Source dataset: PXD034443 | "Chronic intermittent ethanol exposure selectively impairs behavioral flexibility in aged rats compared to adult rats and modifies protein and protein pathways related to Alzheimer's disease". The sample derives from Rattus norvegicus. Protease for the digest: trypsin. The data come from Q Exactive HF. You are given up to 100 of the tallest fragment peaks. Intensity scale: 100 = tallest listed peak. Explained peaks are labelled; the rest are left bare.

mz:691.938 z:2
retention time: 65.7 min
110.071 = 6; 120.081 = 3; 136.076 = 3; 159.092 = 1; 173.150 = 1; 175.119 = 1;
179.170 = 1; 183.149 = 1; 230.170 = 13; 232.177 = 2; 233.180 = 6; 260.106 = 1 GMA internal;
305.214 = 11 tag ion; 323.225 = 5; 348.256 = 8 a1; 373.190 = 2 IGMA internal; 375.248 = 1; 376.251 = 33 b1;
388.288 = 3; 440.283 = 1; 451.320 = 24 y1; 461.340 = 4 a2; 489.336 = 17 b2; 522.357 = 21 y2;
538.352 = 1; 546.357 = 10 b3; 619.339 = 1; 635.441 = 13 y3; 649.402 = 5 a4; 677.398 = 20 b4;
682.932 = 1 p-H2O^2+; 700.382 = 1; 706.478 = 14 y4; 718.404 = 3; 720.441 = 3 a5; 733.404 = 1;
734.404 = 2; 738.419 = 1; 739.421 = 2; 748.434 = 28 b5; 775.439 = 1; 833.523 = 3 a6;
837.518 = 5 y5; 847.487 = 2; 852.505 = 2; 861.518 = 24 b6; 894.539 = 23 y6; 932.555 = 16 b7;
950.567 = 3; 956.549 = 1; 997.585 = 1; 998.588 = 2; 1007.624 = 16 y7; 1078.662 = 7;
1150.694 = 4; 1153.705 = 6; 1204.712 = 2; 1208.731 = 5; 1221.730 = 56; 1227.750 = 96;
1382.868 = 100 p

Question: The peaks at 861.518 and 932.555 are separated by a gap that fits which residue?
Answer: Gap: 71.037 | Match: alanine (A) | Residue mass: 71.037

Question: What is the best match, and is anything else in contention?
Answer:
#1 [TMTpro]-AIGMALAK[TMTpro] [99%]

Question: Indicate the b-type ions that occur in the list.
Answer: b1, b2, b3, b4, b5, b6 and b7.